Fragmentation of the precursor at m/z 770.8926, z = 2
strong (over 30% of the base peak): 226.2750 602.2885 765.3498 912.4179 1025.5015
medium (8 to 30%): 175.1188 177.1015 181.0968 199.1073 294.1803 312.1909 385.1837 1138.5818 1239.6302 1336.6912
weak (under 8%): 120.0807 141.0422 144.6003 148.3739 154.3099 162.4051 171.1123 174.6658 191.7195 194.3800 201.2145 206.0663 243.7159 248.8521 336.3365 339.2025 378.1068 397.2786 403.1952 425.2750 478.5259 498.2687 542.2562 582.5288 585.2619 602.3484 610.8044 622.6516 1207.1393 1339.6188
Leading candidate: GFPTILFYPAGSDR
Conf.: 0.99
Competing matches: nothing close
Mods: none; Chemical formula: C73H105N17O20; Calculated mass: 1539.7722 Da; Precursor error: -1.0 ppm; Intensity explained: 70%; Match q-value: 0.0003; Protein: Protein disulfide-isomerase (PDI, O48949); Residues: 465-478; Species: Chlamydomonas reinhardtii; Observed mass: 1539.771 Da
What each peak is:
| m/z | ion |
|---|---|
| 120.0807 | immonium F |
| 171.1123 | int PT-CO |
| 175.1188 | y1 |
| 177.1015 | a2 |
| 181.0968 | int PT-H2O |
| 199.1073 | int PT |
| 294.1803 | int PTI-H2O |
| 312.1909 | int PTI |
| 385.1837 | b4-H2O |
| 403.1952 | b4 |
| 425.2750 | int PTIL |
| 498.2687 | b5-H2O |
| 585.2619 | y6-NH3 |
| 602.2885 | y6 |
| 765.3498 | y7 |
| 912.4179 | y8 |
| 1025.5015 | y9 |
| 1138.5818 | y10 |
| 1239.6302 | y11 |
| 1336.6912 | y12 |

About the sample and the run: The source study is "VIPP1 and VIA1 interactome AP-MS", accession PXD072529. Species in the dataset: Synechocystis sp. PCC 6803 and Chlamydomonas reinhardtii. Sample conditions: extract: co-immunoprecipitation eluate, in-gel trypsin digest. Digest: trypsin. For these spectra the fragmentation method was HCD.